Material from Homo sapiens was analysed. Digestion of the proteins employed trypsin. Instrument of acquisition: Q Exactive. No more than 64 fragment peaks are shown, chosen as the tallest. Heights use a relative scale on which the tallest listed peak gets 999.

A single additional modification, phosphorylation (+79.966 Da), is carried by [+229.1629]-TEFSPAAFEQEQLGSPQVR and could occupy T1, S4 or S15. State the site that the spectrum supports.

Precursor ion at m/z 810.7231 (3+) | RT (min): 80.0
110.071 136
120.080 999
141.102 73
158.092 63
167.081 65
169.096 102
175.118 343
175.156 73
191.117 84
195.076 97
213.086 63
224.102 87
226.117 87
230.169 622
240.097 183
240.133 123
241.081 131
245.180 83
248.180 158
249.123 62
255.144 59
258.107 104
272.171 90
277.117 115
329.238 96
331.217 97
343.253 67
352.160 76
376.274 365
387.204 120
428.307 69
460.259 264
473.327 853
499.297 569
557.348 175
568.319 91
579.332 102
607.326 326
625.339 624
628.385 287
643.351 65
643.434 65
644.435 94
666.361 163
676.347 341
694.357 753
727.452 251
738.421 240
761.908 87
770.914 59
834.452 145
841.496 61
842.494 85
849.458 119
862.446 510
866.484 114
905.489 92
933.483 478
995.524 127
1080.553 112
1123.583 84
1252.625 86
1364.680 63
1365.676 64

The ions b4 at 694.357, b6 at 862.446 and b7 at 933.483 fit S15 and not S4. Modification at S15 explains b4 at 694.357, b6 at 862.446 and b7 at 933.483; modification at T1 does not. The site is S15: [+229.1629]-TEFSPAAFEQEQLGS[+79.9663]PQVR.

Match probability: 99%
Peak identities: 120.080 Imm-F; 694.357 b4; 625.339 y6-H3PO4; 230.169 intact tag; 499.297 y4; 862.446 b6; 933.483 b7; 175.118 y1; 676.347 b4-H2O; 607.326 b3; 460.259 b2; 738.421 y7-H3PO4; 240.097 int(EQ-H2O); 666.361 a4; 834.452 a6; 995.524 y9-H3PO4; 240.133 int(PAA); 387.204 int(PAAF); 277.117 int(EF); 866.484 y8-H3PO4; 1080.553 b8; 258.107 int(EQ); 169.096 int(PA); 579.332 a3; 331.217 b1; 905.489 a7; 568.319 y5-H3PO4; 226.117 int(PQ); 1252.625 y11-H3PO4; 1123.583 y10-H3PO4; 141.102 int(PA-CO); 158.092 y1-NH3; 249.123 int(EF-CO)